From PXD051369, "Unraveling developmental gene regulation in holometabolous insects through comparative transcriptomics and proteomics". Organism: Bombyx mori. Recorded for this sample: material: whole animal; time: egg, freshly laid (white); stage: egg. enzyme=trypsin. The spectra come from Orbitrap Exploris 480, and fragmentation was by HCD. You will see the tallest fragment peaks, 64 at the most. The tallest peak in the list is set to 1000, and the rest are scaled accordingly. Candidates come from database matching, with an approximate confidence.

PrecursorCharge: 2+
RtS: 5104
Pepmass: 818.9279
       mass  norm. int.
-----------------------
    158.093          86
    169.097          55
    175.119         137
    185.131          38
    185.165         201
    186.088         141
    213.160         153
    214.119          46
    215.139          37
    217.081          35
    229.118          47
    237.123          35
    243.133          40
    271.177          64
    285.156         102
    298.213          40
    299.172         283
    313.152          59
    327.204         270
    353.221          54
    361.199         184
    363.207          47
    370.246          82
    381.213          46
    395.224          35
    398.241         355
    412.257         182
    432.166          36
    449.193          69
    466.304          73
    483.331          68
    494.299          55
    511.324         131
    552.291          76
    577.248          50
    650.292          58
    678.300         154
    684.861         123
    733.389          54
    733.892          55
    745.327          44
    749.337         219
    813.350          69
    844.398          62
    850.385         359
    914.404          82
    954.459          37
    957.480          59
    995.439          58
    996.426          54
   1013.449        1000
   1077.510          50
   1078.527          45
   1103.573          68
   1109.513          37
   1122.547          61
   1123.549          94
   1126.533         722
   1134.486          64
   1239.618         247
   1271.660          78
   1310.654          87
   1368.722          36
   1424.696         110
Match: LVNALIYTATQNC(cam)R, probability 0.99
Chemical formula: C70H117N21O22S; Bonds covered: 11 of 13; Observed mass: 1635.841 Da; Stretches of unproven order: L1-V2, N12-C13
Fragment matches:
m/z 158.093: y(1)-NH3
m/z 175.119: y(1)
m/z 185.165: a(2)
m/z 186.088: internal NA
m/z 213.160: b(2)
m/z 214.119: internal VN
m/z 285.156: internal VNA
m/z 298.213: internal ALI
m/z 299.172: internal NAL
m/z 327.204: b(3)
m/z 370.246: a(4)
m/z 381.213: b(4)-NH3
m/z 398.241: b(4)
m/z 412.257: internal NALI
m/z 432.166: y(3)-NH3
m/z 449.193: y(3)
m/z 483.331: a(5)
m/z 494.299: b(5)-NH3
m/z 511.324: b(5)
m/z 577.248: y(4)
m/z 678.300: y(5)
m/z 749.337: y(6)
m/z 850.385: y(7)
m/z 995.439: y(8)-H2O
m/z 996.426: y(8)-NH3
m/z 1013.449: y(8)
m/z 1109.513: y(9)-NH3
m/z 1126.533: y(9)
m/z 1239.618: y(10)
m/z 1310.654: y(11)
m/z 1424.696: y(12)